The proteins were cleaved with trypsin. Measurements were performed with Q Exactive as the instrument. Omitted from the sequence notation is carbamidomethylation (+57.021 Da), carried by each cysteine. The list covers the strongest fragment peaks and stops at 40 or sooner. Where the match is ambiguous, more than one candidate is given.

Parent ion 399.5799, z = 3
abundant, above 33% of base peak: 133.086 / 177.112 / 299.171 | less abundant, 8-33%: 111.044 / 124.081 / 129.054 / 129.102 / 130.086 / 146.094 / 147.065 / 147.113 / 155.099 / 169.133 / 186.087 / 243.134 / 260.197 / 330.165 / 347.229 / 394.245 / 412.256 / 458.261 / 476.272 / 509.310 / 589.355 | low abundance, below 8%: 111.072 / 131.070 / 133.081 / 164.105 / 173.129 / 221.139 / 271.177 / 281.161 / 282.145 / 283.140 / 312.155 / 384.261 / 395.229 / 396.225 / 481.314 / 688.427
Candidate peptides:
1. QGLLPVLESLK: 99%
Modified residues: none
Explained intensity: 55%
Bonds covered: 9 of 10
Protein match: Apolipoprotein A-I (APOA1, P15497)
Organism: Bos taurus
Stretches of unproven order: Q1-G2
Peak assignments:
y_1-H2O	129.102
y_1-NH3	130.086
y_1	147.113
b_2	186.087
int(LE)	243.134
y_2	260.197
a_3	271.177
b_3-H2O	281.161
b_3-NH3	282.145
b_3	299.171
int(LES-H2O)	312.155
int(LES)	330.165
y_3	347.229
a_4	384.261
b_4-H2O	394.245
b_4-NH3	395.229
b_4	412.256
y_4-H2O	458.261
y_4	476.272
a_5	481.314
b_5	509.310
y_5	589.355
y_6	688.427